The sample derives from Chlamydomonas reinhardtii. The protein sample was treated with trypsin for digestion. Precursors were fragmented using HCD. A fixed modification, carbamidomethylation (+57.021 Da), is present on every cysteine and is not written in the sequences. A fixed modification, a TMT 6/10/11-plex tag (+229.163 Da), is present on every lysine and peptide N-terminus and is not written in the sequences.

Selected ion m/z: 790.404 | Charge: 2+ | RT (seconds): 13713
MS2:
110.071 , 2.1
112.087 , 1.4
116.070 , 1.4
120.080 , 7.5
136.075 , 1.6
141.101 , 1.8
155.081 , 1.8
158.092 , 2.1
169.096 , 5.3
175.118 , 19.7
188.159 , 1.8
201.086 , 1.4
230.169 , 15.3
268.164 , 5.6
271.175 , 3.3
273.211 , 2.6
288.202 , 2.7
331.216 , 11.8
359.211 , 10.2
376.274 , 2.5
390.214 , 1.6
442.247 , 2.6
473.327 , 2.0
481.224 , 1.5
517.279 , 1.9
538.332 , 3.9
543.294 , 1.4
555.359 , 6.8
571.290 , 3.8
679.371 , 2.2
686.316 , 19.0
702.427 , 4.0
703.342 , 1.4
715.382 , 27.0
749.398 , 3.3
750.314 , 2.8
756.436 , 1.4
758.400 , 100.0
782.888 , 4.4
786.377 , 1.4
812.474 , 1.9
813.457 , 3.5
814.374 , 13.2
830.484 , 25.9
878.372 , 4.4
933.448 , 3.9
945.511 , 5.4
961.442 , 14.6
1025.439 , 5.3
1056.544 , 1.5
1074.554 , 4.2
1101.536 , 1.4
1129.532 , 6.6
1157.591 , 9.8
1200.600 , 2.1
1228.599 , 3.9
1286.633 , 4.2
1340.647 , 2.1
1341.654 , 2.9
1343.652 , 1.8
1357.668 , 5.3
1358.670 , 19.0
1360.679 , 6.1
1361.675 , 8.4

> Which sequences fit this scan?
* EM[Oxidation]EDQFPAVIR, probability 0.99

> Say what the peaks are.
175.12: y1
288.20: y2
555.36: y5
702.43: y6
830.48: y7
945.51: y8
1074.55: y9
359.21: b1
750.31: b4
878.37: b5
1025.44: b6
158.09: y1-NH3
271.18: y2-NH3
538.33: y5-NH3
813.46: y7-NH3
1056.54: y9-H2O
1157.59: y10-CH4SO
442.25: b2-CH4SO
571.29: b3-CH4SO
686.32: b4-CH4SO
814.37: b5-CH4SO
961.44: b6-CH4SO
1129.53: b8-CH4SO
1228.60: b9-CH4SO
331.22: a1
758.40: precursor-CH4SO++
268.16: PAV internal
112.09: Imm-R-NH3
120.08: Imm-F
230.17: cleaved tag

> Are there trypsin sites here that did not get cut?
There are none.

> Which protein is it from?
Ion transport domain-containing protein (CHLRE_10g434600v5, A0A2K3DA34), residues 1775 to 1785.

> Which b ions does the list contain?
b1, b4, b5 and b6.

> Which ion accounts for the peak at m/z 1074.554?
That's y9 at m/z 1074.554, in other words the last 9 residues (EDQFPAVIR), charge 1+.